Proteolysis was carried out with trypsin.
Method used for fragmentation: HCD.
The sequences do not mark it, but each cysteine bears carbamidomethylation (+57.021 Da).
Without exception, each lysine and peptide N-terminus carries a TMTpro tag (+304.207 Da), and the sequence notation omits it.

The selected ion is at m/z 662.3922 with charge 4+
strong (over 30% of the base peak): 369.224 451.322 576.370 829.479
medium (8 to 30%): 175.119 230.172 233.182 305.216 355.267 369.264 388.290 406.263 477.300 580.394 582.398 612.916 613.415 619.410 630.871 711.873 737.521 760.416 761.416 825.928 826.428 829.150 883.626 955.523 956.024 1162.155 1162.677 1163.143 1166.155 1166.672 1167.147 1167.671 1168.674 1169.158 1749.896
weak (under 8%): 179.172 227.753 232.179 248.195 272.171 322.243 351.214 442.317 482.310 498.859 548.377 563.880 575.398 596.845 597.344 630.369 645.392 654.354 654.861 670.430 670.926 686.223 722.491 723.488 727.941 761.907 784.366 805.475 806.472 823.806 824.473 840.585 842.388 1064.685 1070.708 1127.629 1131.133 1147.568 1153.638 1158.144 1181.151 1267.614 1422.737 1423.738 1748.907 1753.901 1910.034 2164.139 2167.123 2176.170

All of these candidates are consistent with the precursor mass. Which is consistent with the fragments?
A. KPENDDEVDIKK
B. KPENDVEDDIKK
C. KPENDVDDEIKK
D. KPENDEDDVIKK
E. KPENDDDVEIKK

Option E. The matched b and y ions number 14 for A, 12 for B, 13 for C, 12 for D and 18 for E.

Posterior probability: 99%
Explained peaks:
ion	m/z
whole tag	305.216
b1(2+)	369.264
y2(2+)	442.317
y1	451.322
b3(2+)	482.310
y3(2+)	498.859
b5(2+)	596.845
b5(2+)+i	597.344
y5(2+)	612.916
y5(2+)+i	613.415
b6(2+)	654.354
b6(2+)+i	654.861
y6(2+)	670.430
y6(2+)+i	670.926
b7(2+)	711.873
y7(2+)	727.941
b1	737.521
b8(2+)	761.416
b9(2+)	825.928
b9(2+)+i	826.428
y2	883.626
y11(2+)	955.523
y11(2+)+i	956.024
b7	1422.737
b7+i	1423.738
y11	1910.034